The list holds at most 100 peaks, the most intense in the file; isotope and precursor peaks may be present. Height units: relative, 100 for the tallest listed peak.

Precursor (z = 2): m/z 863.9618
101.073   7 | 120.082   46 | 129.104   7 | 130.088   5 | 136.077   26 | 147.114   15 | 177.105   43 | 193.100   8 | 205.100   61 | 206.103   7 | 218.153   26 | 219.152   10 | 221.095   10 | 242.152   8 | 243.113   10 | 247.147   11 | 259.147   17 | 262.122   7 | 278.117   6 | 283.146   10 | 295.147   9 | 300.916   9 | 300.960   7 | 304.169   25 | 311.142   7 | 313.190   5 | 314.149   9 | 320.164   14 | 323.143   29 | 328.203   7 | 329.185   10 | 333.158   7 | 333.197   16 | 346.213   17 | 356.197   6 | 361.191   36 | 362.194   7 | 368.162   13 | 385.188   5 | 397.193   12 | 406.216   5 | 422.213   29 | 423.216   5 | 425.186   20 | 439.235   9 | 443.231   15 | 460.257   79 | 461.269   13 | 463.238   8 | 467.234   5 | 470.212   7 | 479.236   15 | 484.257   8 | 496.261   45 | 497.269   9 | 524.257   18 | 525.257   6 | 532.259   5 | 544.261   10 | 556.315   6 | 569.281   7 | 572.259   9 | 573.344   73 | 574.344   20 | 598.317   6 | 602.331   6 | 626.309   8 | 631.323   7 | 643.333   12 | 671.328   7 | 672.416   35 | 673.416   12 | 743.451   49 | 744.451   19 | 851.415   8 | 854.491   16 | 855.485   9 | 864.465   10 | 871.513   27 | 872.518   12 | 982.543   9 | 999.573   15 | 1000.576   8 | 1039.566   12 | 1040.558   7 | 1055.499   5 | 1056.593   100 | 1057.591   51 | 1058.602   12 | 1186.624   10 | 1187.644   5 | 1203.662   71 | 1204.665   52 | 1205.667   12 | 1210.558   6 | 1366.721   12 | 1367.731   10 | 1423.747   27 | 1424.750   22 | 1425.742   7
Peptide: GFVGYFGQQAVINQAK, probability 0.99
PTMs: none
Precursor mass error: +14.6 ppm
Bonds covered: 14 of 15
Order not shown by the fragments: G1-F2
Explained peaks: [(147.114, "y1"), (218.153, "y2"), (346.213, "y3"), (460.257, "y4"), (573.344, "y5"), (672.416, "y6"), (743.451, "y7"), (871.513, "y8"), (999.573, "y9"), (1056.593, "y10"), (1203.662, "y11"), (602.331, "y11²⁺"), (1366.721, "y12"), (1423.747, "y13"), (205.100, "b2"), (304.169, "b3"), (361.191, "b4"), (524.257, "b5"), (671.328, "b6"), (1055.499, "b10"), (129.104, "y1-H2O"), (130.088, "y1-NH3"), (328.203, "y3-H2O"), (329.185, "y3-NH3"), (443.231, "y4-NH3"), (556.315, "y5-NH3"), (854.491, "y8-NH3"), (982.543, "y9-NH3"), (1039.566, "y10-NH3"), (177.105, "a2"), (333.197, "a4"), (496.261, "a5"), (643.333, "a6"), (193.100, "internal-GY-CO"), (219.152, "internal-FV-CO"), (221.095, "internal-GY"), (243.113, "internal-NQ"), (247.147, "internal-FV"), (283.146, "internal-YF-CO"), (311.142, "internal-YF"), (314.149, "internal-GQQ"), (320.164, "internal-VGY"), (333.158, "internal-FGQ"), (356.197, "internal-INQ"), (385.188, "internal-GQQA"), (425.186, "internal-GYFG"), (467.234, "internal-FVGY"), (101.073, "Imm-Q"), (120.082, "Imm-F"), (136.077, "Imm-Y"), (206.103, "b2 isotope"), (362.194, "b4 isotope"), (497.269, "a5 isotope"), (525.257, "b5 isotope"), (574.344, "y5 isotope"), (673.416, "y6 isotope"), (744.451, "y7 isotope"), (872.518, "y8 isotope"), (1000.576, "y9 isotope"), (1057.591, "y10 isotope"), (1058.602, "y10 2nd isotope"), (1204.665, "y11 isotope"), (1205.667, "y11 2nd isotope"), (1367.731, "y12 isotope"), (1424.750, "y13 isotope"), (1425.742, "y13 2nd isotope")]

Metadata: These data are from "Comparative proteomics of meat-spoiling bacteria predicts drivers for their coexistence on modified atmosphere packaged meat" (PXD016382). Recorded for this sample: material: bacterial cells; medium: meat simulation medium; time: exponential growth phase. The sample was digested using trypsin. For these measurements the instrument was Q Exactive HF-X and fragmentation was done by HCD.